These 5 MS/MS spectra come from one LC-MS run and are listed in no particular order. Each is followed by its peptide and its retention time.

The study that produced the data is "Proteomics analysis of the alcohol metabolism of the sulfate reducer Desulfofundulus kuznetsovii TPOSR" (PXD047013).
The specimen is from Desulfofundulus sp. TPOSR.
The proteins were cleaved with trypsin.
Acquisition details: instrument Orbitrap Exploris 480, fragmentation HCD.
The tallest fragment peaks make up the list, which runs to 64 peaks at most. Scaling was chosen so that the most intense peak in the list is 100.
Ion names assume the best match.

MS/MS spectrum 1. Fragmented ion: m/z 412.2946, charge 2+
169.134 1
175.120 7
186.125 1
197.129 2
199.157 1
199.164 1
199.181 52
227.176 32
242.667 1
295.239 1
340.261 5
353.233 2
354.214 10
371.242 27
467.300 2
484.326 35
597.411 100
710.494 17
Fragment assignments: y1 at 175.12, y3 at 371.24, y4 at 484.33, y4 2+ at 242.67, y5 at 597.41, y6 at 710.49, b2 at 227.18, b3 at 340.26, y3-H2O at 353.23, y3-NH3 at 354.21, y4-NH3 at 467.30, a2 at 199.18, int PV-CO at 169.13, int PV at 197.13
Peptide: LLLLPVR 99%
Recorded at 32.8 min

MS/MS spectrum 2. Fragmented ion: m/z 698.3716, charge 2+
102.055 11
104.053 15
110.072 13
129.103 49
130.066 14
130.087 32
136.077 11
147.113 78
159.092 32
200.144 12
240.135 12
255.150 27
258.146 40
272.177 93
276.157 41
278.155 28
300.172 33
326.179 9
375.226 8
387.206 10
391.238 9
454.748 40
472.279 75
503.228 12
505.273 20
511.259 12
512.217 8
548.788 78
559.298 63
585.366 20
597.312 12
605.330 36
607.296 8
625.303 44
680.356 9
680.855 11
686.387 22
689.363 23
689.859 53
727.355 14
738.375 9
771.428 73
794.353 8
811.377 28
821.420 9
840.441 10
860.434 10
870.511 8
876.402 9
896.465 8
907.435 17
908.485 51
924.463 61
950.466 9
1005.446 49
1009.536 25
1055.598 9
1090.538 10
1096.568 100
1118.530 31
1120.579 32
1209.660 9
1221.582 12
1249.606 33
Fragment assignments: y1 at 147.11, y2 at 276.16, y3 at 375.23, y4 at 472.28, y5 at 585.37, y7 at 771.43, y8 at 908.49, y8 2+ at 454.75, y9 at 1009.54, y9 2+ at 505.27, y10 at 1096.57, y10 2+ at 548.79, y11 at 1209.66, y11 2+ at 605.33, b2 at 300.17, b3 at 387.21, b7 at 811.38, b8 at 924.46, b9 2+ at 511.26, b10 at 1120.58, y1-H2O at 129.10, y1-NH3 at 130.09, y2-H2O at 258.15, b5-H2O at 607.30, a2 at 272.18, a8 at 896.47, parent-H2O 2+ at 689.36, parent-NH3 2+ at 689.86, immonium E at 102.06, immonium H at 110.07, immonium W at 159.09
Peptide: WLSTHGELPVEK 99%
Recorded at 25.8 min

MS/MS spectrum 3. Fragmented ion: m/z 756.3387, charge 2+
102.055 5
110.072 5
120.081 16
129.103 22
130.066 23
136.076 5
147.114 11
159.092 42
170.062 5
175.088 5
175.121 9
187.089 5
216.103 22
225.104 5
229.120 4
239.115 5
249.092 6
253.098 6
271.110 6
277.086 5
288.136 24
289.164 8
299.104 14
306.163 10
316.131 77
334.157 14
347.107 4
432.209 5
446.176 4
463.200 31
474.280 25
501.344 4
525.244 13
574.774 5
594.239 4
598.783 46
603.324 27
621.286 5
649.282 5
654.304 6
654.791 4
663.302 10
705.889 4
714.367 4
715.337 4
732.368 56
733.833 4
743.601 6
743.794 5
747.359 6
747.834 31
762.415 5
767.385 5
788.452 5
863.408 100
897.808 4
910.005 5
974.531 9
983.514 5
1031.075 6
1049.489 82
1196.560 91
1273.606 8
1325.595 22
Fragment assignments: y1 at 175.12, y2 at 289.16, y4 at 474.28, y5 at 603.32, y6 at 732.37, y7 at 863.41, y7 2+ at 432.21, y8 at 1049.49, y8 2+ at 525.24, y9 at 1196.56, y9 2+ at 598.78, y10 at 1325.60, y10 2+ at 663.30, b2 at 316.13, b3 at 463.20, b4 at 649.28, y6-NH3 at 715.34, y10-H2O 2+ at 654.30, y10-NH3 2+ at 654.79, a2 at 288.14, a4 at 621.29, parent-NH3 2+ at 747.83, int FW-CO at 306.16, int FW at 334.16, int EFWM at 594.24, immonium E at 102.06, immonium F at 120.08, immonium W at 159.09
Peptide: WEFWMEEGKNR 90%
Recorded at 35.5 min

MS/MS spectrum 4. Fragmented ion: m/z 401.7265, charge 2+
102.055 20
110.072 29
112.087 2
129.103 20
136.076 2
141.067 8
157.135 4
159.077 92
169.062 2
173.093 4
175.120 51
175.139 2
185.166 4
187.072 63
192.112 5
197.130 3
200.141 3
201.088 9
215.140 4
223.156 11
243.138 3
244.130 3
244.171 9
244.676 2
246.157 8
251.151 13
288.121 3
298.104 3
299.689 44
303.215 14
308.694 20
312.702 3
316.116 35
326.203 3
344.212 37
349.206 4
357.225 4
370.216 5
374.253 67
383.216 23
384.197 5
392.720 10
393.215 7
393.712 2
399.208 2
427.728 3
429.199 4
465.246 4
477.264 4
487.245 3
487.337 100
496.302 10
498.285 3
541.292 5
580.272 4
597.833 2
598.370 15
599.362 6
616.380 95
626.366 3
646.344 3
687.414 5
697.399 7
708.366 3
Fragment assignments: y1 at 175.12, y2 at 303.22, y3 at 374.25, y4 at 487.34, y4 2+ at 244.17, y5 at 616.38, y5 2+ at 308.69, y6 at 687.41, y6 2+ at 344.21, b2 at 187.07, b3 at 316.12, b4 at 429.20, y3-NH3 at 357.23, y5-H2O at 598.37, y5-H2O 2+ at 299.69, b2-H2O at 169.06, b3-H2O at 298.10, a2 at 159.08, a3 at 288.12, parent-H2O 2+ at 392.72, parent-NH3 2+ at 393.22, int AE-CO at 173.09, int AK at 200.14, int AE at 201.09, immonium E at 102.06, immonium R-NH3 at 112.09
Peptide: DAELAKR 99%
Recorded at 13.9 min

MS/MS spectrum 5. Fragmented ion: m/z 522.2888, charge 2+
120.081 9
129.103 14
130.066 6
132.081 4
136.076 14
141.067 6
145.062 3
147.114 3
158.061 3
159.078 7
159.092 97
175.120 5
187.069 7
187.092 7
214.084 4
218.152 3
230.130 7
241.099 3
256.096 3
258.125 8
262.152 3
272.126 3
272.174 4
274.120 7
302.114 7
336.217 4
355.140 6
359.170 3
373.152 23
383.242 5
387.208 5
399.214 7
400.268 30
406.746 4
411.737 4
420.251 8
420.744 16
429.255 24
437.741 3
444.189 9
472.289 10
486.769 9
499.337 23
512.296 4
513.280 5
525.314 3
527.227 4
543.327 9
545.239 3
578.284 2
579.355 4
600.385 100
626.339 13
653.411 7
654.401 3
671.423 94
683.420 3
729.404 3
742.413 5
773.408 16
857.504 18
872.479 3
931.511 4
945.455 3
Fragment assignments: y1 at 147.11, y3 at 400.27, y4 at 499.34, y5 at 600.39, y6 at 671.42, y6 2+ at 336.22, y7 at 857.50, y7 2+ at 429.26, y8 2+ at 486.77, b2 at 187.07, b3 at 373.15, b4 at 444.19, b5 at 545.24, y1-H2O at 129.10, y3-NH3 at 383.24, y6-H2O at 653.41, y6-NH3 at 654.40, y7-H2O 2+ at 420.25, y7-NH3 2+ at 420.74, b3-H2O at 355.14, b5-H2O at 527.23, a2 at 159.08, parent-H2O 2+ at 513.28, int WA-CO at 230.13, int WA at 258.13, int DW-CO at 274.12, int DW at 302.11, int WAT at 359.17, immonium W at 159.09
Peptide: ADWATVPRK 99%
Recorded at 27.7 min